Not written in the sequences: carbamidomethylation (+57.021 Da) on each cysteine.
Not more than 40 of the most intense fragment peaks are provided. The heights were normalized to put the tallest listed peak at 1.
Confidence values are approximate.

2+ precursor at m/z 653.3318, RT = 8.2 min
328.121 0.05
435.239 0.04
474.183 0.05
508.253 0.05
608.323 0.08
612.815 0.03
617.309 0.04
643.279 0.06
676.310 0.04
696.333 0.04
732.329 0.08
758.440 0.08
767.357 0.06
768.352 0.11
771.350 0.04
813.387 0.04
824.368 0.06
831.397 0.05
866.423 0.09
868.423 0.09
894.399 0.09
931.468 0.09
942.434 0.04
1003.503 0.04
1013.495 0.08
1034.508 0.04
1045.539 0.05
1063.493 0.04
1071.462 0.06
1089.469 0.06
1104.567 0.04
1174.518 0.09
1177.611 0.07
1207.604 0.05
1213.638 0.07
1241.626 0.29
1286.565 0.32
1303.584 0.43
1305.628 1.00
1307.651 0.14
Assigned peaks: 676.310 [b5], 894.399 [b7 +AF]
Peptide call: HLCHQAFPAPK (60%)
Neutral mass: 1304.649 Da
Probably co-isolated: ECFVCTACKK [z=2] - 435.239 [y3], 767.357 [y6], 866.423 [y7], 1013.495 [y8]

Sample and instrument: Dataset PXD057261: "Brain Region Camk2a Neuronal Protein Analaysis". Sample from Mus musculus. Camk2a+ excitatory neurons in mice were labelled in vivo with a cell-type-specific BONCAT tool (mutant PheRS expressed under Camk2a-Cre), brain regions were dissected, and labelled nascent proteins were enriched and analysed by LC-MS. These runs compare cortex from a BONCAT transgenic mouse with a wild-type background control to identify labelled neuronal proteins. The sample: extract: BONCAT-labelled protein enrichment (DBCO beads). Digest: trypsin. Instrument of acquisition: timsTOF Pro.